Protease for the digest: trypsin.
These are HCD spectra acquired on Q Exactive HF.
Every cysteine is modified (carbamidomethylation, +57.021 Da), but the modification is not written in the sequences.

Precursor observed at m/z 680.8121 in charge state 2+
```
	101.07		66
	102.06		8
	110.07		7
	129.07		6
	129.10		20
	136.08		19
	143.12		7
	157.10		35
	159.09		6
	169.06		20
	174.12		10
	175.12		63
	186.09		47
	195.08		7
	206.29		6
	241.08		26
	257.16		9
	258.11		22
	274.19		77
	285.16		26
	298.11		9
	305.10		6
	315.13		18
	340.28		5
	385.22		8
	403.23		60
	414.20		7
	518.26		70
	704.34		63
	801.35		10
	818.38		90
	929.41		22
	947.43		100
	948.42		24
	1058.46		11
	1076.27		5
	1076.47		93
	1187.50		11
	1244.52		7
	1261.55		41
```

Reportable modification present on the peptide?
The answer is no.

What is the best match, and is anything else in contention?
VGQEENWDEVR
Probability correct: 99%

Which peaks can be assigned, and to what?
y7 at 947.43, y8 at 1076.47, y6 at 818.38, y2 at 274.19, y4 at 518.26, imm. Q at 101.07, y1 at 175.12, y5 at 704.34, y3 at 403.23, int(GQ) at 186.09, y10 at 1261.55, b2 at 157.10, b3 at 285.16, int(QE) at 258.11, y7-H2O at 929.41, a2 at 129.10, int(GQE) at 315.13, y9-NH3 at 1187.50, y8-H2O at 1058.46, y6-NH3 at 801.35, a3 at 257.16, y3-H2O at 385.22, imm. E at 102.06, b4 at 414.20, y10-NH3 at 1244.52, imm. W at 159.09

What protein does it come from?
Argininosuccinate synthase (SMACR_05724, A0A8S9A3T6), residues 43 to 53.

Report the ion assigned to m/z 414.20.
The annotation at m/z 414.20 is b4, which stands for the first 4 residues (VGQE), charge 1+.